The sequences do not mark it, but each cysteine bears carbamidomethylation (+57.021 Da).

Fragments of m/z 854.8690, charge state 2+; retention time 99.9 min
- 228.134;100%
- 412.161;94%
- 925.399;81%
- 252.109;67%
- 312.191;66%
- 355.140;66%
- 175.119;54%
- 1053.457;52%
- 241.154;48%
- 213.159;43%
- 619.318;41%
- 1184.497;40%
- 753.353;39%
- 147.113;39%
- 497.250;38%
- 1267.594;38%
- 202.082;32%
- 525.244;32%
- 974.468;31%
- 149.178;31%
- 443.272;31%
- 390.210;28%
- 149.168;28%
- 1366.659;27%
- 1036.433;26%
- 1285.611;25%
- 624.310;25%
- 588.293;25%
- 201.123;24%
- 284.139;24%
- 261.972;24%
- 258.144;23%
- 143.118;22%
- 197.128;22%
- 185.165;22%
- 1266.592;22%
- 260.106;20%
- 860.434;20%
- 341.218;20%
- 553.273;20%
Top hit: (-17.03)-QWGGLMQGDEAYAGSR
Conf.: highly likely
Molecular formula: C73H105N21O25S | Precursor mass error: -4.5 ppm | Explained intensity: 46% | Bond coverage: 10 of 15 | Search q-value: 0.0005 | Protein match: Tyrosine phenol-lyase (tpl, Q8RHM6) | Position in protein: 63-78 | Order taken from the database: Q1-G3, G8-D9, A13-S15
Ion assignments: int. GGL at 228.13 | b4 at 412.16 | y9 at 925.40 | b3 at 355.14 | y1 at 175.12 | y10 at 1053.46 | y11 at 1184.50 | y7 at 753.35 | a5 at 497.25 | b5 at 525.24 | y4 at 390.21 | y10-NH3 at 1036.43 | y6 at 624.31 | y5 at 553.27

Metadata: Source species: Fusobacterium nucleatum subsp. nucleatum ATCC 23726. Sample conditions: strain: ATCC 23726; material: cells; genome: NZ_CP028109.1. Cleavage enzyme: trypsin. Instrument = Orbitrap Fusion; fragmentation = HCD.